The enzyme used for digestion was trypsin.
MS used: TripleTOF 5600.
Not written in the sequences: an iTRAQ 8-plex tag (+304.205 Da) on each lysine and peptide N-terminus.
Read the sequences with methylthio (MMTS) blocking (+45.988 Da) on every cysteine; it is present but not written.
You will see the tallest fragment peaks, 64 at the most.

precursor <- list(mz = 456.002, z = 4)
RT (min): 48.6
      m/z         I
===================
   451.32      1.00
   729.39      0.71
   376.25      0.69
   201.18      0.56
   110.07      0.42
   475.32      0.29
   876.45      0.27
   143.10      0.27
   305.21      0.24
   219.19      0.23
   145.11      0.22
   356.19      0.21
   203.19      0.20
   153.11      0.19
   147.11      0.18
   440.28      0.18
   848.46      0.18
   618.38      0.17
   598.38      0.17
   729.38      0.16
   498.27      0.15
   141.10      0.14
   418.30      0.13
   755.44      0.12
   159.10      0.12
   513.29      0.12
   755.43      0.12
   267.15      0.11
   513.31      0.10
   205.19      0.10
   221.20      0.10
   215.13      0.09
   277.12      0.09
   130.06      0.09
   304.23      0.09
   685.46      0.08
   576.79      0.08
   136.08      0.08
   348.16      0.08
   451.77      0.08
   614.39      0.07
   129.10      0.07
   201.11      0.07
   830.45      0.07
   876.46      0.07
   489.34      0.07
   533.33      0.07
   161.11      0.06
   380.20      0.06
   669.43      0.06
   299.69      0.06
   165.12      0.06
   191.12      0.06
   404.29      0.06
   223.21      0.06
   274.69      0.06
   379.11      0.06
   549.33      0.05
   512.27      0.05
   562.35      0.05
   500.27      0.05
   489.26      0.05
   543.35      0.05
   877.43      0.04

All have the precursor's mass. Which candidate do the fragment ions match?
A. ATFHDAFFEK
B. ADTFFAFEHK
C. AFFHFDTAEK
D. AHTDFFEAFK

AHTDFFEAFK, choice D.

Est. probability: 0.99
Identified fragments:
110.07 H immonium
299.69 y2^2
305.21 tag ion
356.19 b4-H2O^2
376.25 b1
451.32 y1
512.27 b6^2
513.31 b2
576.79 b7^2
598.38 y2
669.43 y3
729.38 b4
848.46 a5
876.45 b5